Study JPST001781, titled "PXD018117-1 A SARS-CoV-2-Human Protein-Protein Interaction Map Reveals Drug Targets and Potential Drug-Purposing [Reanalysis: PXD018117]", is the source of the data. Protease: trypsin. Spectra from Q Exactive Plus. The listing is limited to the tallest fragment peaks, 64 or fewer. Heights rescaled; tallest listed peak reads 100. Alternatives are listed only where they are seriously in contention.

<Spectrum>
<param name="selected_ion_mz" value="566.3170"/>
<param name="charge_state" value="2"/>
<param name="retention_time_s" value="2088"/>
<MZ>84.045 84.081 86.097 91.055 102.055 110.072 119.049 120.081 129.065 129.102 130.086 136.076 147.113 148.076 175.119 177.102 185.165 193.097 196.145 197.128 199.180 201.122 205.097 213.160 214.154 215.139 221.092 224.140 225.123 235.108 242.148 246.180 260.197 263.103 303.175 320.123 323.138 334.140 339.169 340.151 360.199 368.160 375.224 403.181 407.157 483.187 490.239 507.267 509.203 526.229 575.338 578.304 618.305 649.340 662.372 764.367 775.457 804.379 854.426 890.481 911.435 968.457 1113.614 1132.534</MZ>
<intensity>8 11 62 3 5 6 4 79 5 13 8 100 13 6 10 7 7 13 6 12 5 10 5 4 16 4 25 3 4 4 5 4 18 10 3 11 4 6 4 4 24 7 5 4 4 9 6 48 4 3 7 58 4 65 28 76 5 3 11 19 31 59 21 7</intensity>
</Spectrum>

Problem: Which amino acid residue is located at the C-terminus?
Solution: Residue: lysine (K).

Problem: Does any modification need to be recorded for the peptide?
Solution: Modifications to report: none.

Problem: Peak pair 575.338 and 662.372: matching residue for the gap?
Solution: It works out to 87.034, which fits serine (S) (residue mass 87.032).

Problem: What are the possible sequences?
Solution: QIDLSTVDLK (prob. 0.99)

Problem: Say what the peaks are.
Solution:
mz,ion
147.11,y(1)
260.20,y(2)
375.22,y(3)
575.34,y(5)
662.37,y(6)
775.46,y(7)
890.48,y(8)
242.15,b(2)
129.10,y(1)-H2O
130.09,y(1)-NH3
224.14,b(2)-H2O
225.12,b(2)-NH3
339.17,b(3)-H2O
340.15,b(3)-NH3
854.43,b(8)-H2O
214.15,a(2)
403.18,STVD internal
84.05,Imm-Q-NH3
84.08,Imm-K-NH3
86.10,Imm-L/I

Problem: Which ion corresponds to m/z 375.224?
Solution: mz=375.224; ion=y(3); description=the last 3 residues (DLK), charge 1+

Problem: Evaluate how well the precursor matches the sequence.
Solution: +1.0 ppm, based on a calculated m/z of 566.3164.